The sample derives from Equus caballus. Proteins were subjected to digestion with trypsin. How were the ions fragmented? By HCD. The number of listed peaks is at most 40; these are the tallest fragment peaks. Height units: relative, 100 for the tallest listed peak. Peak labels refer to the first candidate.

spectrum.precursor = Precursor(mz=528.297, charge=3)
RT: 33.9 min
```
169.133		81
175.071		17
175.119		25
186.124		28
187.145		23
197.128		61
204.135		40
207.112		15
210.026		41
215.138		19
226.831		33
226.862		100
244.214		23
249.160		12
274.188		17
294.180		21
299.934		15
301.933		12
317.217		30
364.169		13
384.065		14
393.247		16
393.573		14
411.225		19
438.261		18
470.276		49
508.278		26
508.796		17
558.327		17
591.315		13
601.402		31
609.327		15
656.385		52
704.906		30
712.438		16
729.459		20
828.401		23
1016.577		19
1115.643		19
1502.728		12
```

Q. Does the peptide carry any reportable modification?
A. No, none to report.

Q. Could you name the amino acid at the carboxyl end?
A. K, that is, lysine.

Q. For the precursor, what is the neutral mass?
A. Computed: 1581.869 Da. Method: (m/z − 1.00728) × 3.

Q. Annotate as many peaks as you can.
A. 204.135 [y2 +GK], 317.217 [y3 +L], 601.402 [y6 +GKV], 729.459 [y7 +Q], 1016.577 [y10 +DTA], 508.796 [y10²⁺], 1115.643 [y11 +V], 558.327 [y11²⁺], 656.385 [y13²⁺ +PV], 704.906 [y14²⁺ +P], 470.276 [y14³⁺], 175.071 [b2 +SS], 186.124 [y2-H2O], 712.438 [y7-NH3], 294.180 [internal PPV], 393.247 [internal PPVV], 411.225 [internal PVVD], 508.278 [internal PPVVD], 609.327 [internal PPVVDT]

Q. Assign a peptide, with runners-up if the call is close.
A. SSPPVVDTAQGKVLGK
Conf.: near certain, 99%